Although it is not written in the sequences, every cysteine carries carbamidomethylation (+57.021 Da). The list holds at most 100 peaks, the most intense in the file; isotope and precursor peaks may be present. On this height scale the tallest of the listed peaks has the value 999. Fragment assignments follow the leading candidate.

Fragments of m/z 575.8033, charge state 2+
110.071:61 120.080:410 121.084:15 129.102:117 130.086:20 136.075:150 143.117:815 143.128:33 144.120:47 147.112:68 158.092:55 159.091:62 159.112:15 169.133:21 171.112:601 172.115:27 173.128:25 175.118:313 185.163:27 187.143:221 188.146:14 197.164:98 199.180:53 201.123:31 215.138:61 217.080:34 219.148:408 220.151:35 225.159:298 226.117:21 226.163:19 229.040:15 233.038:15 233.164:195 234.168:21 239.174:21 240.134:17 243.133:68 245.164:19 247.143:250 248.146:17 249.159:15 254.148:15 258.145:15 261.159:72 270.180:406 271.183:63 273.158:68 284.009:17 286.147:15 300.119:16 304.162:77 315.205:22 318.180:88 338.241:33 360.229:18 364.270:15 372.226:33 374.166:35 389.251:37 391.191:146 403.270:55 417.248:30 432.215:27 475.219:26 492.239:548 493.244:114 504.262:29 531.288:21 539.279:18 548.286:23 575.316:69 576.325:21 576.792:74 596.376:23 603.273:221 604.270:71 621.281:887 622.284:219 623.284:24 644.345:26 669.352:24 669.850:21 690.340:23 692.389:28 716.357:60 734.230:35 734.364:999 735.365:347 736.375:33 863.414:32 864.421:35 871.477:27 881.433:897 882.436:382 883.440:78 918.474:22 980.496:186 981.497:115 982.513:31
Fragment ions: 120.080 [imm. F], 121.084 [imm. F 13C], 143.117 [a2], 144.120 [a2 13C], 158.092 [y1-NH3], 171.112 [b2], 172.115 [b2 13C], 175.118 [y1], 215.138 [int. LE-CO], 217.080 [int. SE], 219.148 [int. VF-CO], 220.151 [int. VF-CO 13C], 233.164 [int. FL-CO], 234.168 [int. FL-CO 13C], 243.133 [int. LE], 247.143 [int. VF], 248.146 [int. VF 13C], 261.159 [int. FL], 270.180 [b3], 271.183 [b3 13C], 286.147 [y2-H2O], 304.162 [y2], 360.229 [int. IVF], 374.166 [y3-NH3], 389.251 [a4], 391.191 [y3], 417.248 [b4], 432.215 [y7-H2O^2+], 492.239 [y4], 493.244 [y4 13C], 603.273 [y5-H2O], 621.281 [y5], 622.284 [y5 13C], 623.284 [y5 13C2], 716.357 [y6-H2O], 734.364 [y6], 735.365 [y6 13C], 736.375 [y6 13C2], 881.433 [y7], 882.436 [y7 13C], 883.440 [y7 13C2], 980.496 [y8], 981.497 [y8 13C]
Best match: GIVFLETSER
Probability: 0.99
Modifications: none
Molecular formula: C51H83N13O17
Calculated monoisotopic mass: 1149.6030 Da
Error: -9.5 ppm
Share of listed intensity explained: 79%
Bond coverage: 8 of 9
Species: Homo sapiens
Neutral mass: 1149.592 Da

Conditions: The specimen is from Homo sapiens. Digestion protease: trypsin. Frag. method: HCD.